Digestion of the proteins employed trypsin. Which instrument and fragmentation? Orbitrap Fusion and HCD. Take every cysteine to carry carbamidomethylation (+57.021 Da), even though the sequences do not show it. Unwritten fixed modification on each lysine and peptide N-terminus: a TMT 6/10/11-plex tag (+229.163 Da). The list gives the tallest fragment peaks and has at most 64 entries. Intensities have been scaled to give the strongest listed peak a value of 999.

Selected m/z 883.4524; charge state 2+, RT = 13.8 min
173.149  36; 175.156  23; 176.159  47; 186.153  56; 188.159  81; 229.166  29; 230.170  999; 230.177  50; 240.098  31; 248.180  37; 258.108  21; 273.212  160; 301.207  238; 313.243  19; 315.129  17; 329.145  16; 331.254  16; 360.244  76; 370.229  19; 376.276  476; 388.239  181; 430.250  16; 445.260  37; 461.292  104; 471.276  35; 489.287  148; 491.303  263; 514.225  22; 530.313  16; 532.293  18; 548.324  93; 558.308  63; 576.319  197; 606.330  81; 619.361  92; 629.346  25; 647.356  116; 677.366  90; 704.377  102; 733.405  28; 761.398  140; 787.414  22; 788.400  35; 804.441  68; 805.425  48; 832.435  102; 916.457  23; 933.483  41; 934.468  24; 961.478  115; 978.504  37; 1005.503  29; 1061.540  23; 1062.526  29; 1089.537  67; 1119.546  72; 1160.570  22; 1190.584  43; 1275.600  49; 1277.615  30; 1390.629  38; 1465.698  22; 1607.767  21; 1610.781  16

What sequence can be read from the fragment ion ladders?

From precursor m/z 883.4524 and charge 2+, the neutral mass comes to 1764.890 Da.

y ions, from the C-terminus, starting at water plus a proton (19.018):
y1 376.276: +357.258 = K(+229.16)
y2 491.303: +115.027 = D
y3 606.330: +115.027 = D
y4 677.366: +71.036 = A
y5 805.425: +128.059 = Q
y6 934.468: +129.043 = E
y7 1005.503: +71.035 = A
y8 1062.526: +57.023 = G
y9 1119.546: +57.020 = G
y10 1190.584: +71.038 = A
y11 1277.615: +87.031 = S
y13 1465.698: +188.083 = a gap that could be S + T
Beyond the last y ion, up to the whole peptide (MH+): 300.20 = A with the terminal +229.16

b series read N-terminus first; origin at a proton (1.007):
b1 301.207: +300.200 = A with the terminal +229.16
b2 388.239: +87.032 = S
b3 489.287: +101.048 = T
b4 576.319: +87.032 = S
b5 647.356: +71.037 = A
b6 704.377: +57.021 = G
b7 761.398: +57.021 = G
b8 832.435: +71.037 = A
b9 961.478: +129.043 = E
b10 1089.537: +128.059 = Q
b11 1160.570: +71.033 = A
b12 1275.600: +115.030 = D
b13 1390.629: +115.029 = D
From the last b ion to the whole peptide (MH+ - H2O): 357.26 = K(+229.16)

This spectrum was matched to ASTSAGGAEQADDK, which has a computed mass of 1764.890 Da.

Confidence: 0.99
Explained peaks: 230.170 is tag ion; 240.098 is int EQ-H2O; 258.108 is int EQ; 273.212 is a1; 301.207 is b1; 315.129 is int QAD; 329.145 is int AEQ; 360.244 is a2; 370.229 is b2-H2O; 376.276 is y1; 388.239 is b2; 461.292 is a3; 471.276 is b3-H2O; 489.287 is b3; 491.303 is y2; 548.324 is a4; 558.308 is b4-H2O; 576.319 is b4; 606.330 is y3; 619.361 is a5; 629.346 is b5-H2O; 647.356 is b5; 677.366 is y4; 704.377 is b6; 733.405 is a7; 761.398 is b7; 787.414 is y5-H2O; 788.400 is y5-NH3; 804.441 is a8; 805.425 is y5; 832.435 is b8; 916.457 is y6-H2O; 933.483 is a9; 934.468 is y6; 961.478 is b9; 1005.503 is y7; 1061.540 is a10; 1062.526 is y8; 1089.537 is b10; 1119.546 is y9; 1160.570 is b11; 1190.584 is y10; 1275.600 is b12; 1277.615 is y11; 1390.629 is b13; 1465.698 is y13